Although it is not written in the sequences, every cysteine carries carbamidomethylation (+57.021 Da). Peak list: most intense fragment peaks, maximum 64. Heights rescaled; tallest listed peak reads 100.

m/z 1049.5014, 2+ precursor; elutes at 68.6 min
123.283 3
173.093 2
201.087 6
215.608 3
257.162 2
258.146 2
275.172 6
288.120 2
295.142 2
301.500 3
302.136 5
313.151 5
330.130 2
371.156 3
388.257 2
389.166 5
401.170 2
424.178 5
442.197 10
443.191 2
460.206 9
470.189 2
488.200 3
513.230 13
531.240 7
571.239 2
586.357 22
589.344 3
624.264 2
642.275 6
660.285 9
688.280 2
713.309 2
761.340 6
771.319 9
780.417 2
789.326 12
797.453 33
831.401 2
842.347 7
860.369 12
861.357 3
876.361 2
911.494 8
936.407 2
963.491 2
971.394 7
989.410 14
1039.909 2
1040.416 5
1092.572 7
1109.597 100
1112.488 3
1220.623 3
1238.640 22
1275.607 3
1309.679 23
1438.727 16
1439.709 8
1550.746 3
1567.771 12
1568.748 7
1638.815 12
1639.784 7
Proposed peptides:
1. TAESAAEEAEPTNPNPTLQK [0.99]
Mods: none | Calculated mass: 2096.9862 Da | Precursor mass error: +1.0 ppm | Cleavages seen: 14 of 19 | Organism: Gallus gallus | Neutral mass: 2096.988 Da | Order not shown by the fragments: T1-A2, P11-T12, P14-N15, P16-T17, Q19-K20
Peaks accounted for:
  173.09 b2
  201.09 int. AE
  257.16 y2-H2O
  258.15 y2-NH3
  275.17 y2
  288.12 int. AES
  295.14 int. PTN-H2O
  302.14 b3
  313.15 int. PTN
  330.13 int. AEE
  371.16 b4-H2O
  388.26 y3
  389.17 b4
  401.17 int. AAEE
  442.20 b5-H2O
  460.21 b5
  513.23 b6-H2O
  531.24 b6
  586.36 y5
  642.28 b7-H2O
  660.29 b7
  771.32 b8-H2O
  789.33 b8
  797.45 y7
  842.35 b9-H2O
  860.37 b9
  911.49 y8
  971.39 b10-H2O
  989.41 b10
  1092.57 y10-NH3
  1109.60 y10
  1220.62 y11-H2O
  1238.64 y11
  1309.68 y12
  1438.73 y13
  1550.75 y14-NH3
  1567.77 y14
  1638.82 y15

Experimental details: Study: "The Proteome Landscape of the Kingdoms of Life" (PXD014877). The sample: organism: Gallus gallus; fraction: high-pH fraction 7. Digestion: trypsin. Spectra from Q Exactive, fragmentation method HCD.